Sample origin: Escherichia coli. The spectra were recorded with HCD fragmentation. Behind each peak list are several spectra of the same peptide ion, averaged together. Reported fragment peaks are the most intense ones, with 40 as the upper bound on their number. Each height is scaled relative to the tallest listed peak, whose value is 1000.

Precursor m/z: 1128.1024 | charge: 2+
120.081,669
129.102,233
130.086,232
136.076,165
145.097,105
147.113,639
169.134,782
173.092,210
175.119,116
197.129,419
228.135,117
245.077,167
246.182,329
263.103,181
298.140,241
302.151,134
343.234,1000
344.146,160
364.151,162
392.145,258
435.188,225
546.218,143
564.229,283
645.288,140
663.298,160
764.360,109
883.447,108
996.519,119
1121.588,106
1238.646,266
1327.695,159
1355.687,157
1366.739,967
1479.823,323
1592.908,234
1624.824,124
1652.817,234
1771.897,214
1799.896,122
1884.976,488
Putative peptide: ATFDEVILPIYAPAEFIPVK plus a sodium ion in place of a proton (+21.982 Da), site not determined (99%)
Taxon: Escherichia coli
Fragment assignments:
| m/z | ion |
|---|---|
| 120.081 | immonium F |
| 129.102 | y1-H2O |
| 130.086 | y1-NH3 |
| 136.076 | immonium Y |
| 145.097 | a2 |
| 147.113 | y1 |
| 169.134 | int PV-CO |
| 173.092 | b2 |
| 197.129 | int PV |
| 245.077 | int DE |
| 246.182 | y2 |
| 263.103 | int FD |
| 302.151 | b3-H2O |
| 343.234 | y3 |
| 344.146 | int DEV |
| 364.151 | int TFD |
| 392.145 | int FDE |
| 435.188 | b4 |
| 546.218 | b5-H2O |
| 564.229 | b5 |
| 645.288 | b6-H2O |
| 663.298 | b6 |
| 1366.739 | y12 |
| 1479.823 | y13 |
| 1592.908 | y14 |
| 1624.824 | a15 |
| 1652.817 | b15 |
| 1771.897 | a16 |
| 1799.896 | b16 |